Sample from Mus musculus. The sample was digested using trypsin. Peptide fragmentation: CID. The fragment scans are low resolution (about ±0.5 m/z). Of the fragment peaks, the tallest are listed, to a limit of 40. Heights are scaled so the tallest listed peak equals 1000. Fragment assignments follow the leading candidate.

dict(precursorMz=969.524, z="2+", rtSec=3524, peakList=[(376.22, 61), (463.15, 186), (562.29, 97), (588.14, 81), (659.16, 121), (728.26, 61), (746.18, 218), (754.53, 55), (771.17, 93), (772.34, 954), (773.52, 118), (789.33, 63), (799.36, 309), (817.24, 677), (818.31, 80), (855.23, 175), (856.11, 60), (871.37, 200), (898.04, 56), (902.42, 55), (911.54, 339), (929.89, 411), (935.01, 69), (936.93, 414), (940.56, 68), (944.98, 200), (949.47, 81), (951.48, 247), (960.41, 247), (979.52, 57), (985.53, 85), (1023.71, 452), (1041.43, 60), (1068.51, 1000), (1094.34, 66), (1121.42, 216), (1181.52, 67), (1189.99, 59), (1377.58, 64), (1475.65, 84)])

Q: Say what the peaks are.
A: y1 at 376.22; y2 at 463.15; y3 at 562.29; y5 at 772.34; y8 at 1121.42; b3 at 588.14; b4 at 659.16; b5 at 746.18; b6 at 817.24; b8 at 985.53; b12 at 1475.65; y10-H3PO4 at 1181.52; b5-H2O at 728.26; b6-H2O at 799.36; b9-H3PO4 at 1068.51; b12-H3PO4 at 1377.58; a6 at 789.33; precursor-H2O²⁺ at 960.41; y5 isotope at 773.52; b6 isotope at 818.31

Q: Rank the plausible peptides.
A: (+229.16)-EQTASAPAT(+79.97)PLVSK(+229.16) (prob. 99%)

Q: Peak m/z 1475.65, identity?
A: That's b12 at m/z 1475.65, in other words the first 12 residues (EQTASAPATPLV), charge 1+.

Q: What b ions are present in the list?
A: b3, b4, b5, b6, b8 and b12.

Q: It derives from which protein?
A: Cordon-bleu protein-like 1 (Cobll1, Q3UMF0), residues 296 to 309.

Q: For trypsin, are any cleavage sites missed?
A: The peptide contains none.